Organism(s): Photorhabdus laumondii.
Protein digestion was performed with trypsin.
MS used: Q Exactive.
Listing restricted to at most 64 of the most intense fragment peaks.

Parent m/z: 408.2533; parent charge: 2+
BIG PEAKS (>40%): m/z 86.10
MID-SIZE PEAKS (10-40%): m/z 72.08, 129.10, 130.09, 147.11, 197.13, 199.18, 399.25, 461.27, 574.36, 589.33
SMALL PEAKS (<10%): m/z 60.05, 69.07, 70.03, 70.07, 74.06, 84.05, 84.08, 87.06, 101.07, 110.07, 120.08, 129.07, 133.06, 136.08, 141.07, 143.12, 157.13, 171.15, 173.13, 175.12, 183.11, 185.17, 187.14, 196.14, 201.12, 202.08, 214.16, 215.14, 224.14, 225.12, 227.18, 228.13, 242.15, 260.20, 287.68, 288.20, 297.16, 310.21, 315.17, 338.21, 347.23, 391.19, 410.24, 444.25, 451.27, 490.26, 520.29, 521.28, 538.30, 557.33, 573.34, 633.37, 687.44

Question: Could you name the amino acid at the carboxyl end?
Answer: It is lysine (K).

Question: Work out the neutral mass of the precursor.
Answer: Take the m/z, subtract 1.00728, multiply what remains by 2, and you get 814.492 Da.

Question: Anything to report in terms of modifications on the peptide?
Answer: No, none.

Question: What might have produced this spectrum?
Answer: QLINSIK
Probability: 0.99

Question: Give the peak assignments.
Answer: 86.10 is immonium L/I; 399.25 is prec-H2O++; 147.11 is y1; 461.27 is y4; 574.36 is y5; 199.18 is internal LI-CO; 129.10 is y1-H2O; 130.09 is y1-NH3; 84.05 is immonium Q-NH3; 214.16 is a2; 347.23 is y3; 101.07 is a1; 84.08 is immonium K-NH3; 538.30 is b5-H2O; 224.14 is b2-H2O; 444.25 is y4-NH3; 227.18 is internal LI; 173.13 is internal SI-CO; 260.20 is y2; 315.17 is internal INS; 287.68 is y5++; 297.16 is internal INS-H2O; 87.06 is immonium N; 228.13 is internal IN; 225.12 is b2-NH3; 183.11 is internal SI-H2O; 451.27 is b4-H2O; 60.05 is immonium S; 242.15 is b2; 201.12 is internal SI; 202.08 is internal NS; 687.44 is y6; 557.33 is y5-NH3; 338.21 is b3-NH3

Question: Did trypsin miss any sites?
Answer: Missed cleavages: none.

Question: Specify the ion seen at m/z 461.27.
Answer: The annotation at m/z 461.27 is y4, which stands for the last 4 residues (NSIK), charge 1+.

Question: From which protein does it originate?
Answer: MBL fold metallo-hydrolase (GPY51_00355, A0A6L9JKT5), residues 170 to 176.

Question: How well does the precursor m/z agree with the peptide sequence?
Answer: Calculated m/z: 408.2529; error: +1.0 ppm.